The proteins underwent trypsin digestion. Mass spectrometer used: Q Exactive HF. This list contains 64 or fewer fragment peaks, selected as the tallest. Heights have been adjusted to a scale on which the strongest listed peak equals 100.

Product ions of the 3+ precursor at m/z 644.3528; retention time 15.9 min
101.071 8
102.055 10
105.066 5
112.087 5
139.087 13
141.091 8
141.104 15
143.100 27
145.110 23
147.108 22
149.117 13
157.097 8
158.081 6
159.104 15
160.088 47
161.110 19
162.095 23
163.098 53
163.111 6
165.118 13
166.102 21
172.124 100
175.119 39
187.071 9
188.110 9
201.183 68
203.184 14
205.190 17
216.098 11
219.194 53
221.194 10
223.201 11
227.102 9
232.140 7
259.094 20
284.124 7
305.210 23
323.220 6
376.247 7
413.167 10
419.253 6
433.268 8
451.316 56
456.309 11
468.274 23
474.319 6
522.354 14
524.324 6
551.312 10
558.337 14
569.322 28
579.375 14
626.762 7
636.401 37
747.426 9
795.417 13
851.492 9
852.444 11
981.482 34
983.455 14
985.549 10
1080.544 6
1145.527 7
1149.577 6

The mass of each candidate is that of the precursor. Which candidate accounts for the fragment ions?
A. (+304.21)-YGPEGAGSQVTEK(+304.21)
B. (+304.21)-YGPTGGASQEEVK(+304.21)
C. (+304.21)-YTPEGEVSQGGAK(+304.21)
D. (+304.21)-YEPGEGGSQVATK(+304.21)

The answer is C, (+304.21)-YTPEGEVSQGGAK(+304.21).

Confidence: probable, 90%
Assignments: 101.071 is Q immonium, 102.055 is E immonium, 284.124 is PEG internal, 305.210 is whole tag, 413.167 is PEGE internal, 451.316 is y1, 468.274 is b1, 522.354 is y2, 551.312 is b2-H2O, 569.322 is b2, 579.375 is y3, 636.401 is y4, 747.426 is y5-NH3, 795.417 is b4, 851.492 is y6, 852.444 is b5, 981.482 is b6, 1080.544 is b7, 1149.577 is b8-H2O